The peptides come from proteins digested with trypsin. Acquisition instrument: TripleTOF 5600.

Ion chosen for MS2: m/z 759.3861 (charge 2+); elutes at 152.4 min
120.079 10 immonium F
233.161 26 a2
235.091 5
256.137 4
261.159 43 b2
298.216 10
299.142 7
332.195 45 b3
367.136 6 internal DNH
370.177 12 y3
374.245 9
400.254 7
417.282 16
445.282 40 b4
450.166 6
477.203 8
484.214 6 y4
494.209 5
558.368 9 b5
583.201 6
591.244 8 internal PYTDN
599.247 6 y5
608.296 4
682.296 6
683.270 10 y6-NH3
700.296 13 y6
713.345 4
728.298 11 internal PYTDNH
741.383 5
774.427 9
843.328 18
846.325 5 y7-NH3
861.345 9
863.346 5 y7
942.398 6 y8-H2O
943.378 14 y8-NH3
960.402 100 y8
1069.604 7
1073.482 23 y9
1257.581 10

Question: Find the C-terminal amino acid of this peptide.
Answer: Valine (V)

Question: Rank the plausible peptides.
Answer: FLALIPYTDNHDV [0.99]

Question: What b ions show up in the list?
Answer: b2, b3, b4 and b5.